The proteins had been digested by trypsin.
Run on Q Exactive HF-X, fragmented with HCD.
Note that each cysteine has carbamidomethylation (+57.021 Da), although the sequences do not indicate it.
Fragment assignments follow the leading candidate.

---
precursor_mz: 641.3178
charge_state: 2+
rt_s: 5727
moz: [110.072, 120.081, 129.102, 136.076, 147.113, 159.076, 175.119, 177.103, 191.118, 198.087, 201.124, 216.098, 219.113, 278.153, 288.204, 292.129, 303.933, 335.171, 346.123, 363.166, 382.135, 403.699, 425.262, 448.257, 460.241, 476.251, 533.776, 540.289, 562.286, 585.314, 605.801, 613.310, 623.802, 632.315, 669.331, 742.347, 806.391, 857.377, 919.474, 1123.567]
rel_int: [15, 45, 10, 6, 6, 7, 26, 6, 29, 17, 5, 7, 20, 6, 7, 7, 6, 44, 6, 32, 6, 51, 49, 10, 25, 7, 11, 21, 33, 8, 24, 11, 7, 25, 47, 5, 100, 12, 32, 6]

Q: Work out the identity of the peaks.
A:
175.119 y1
288.204 y2
425.262 y3
540.289 y4
669.331 y5
335.171 y5++
806.391 y6
403.699 y6++
919.474 y7
460.241 y7++
533.776 y8++
1123.567 y9
562.286 y9++
605.801 y10++
159.076 b2
216.098 b3
363.166 b4
476.251 b5
613.310 b6
742.347 b7
857.377 b8
198.087 b3-H2O
448.257 a5
585.314 a6
632.315 prec-H2O++
292.129 SGF internal
382.135 HED internal
110.072 immonium H
120.081 immonium F

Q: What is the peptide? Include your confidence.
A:
1. ASGFIHEDHLR, 99%

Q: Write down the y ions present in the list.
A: y1, y2, y3, y4, y5, y6, y7, y8, y9 and y10.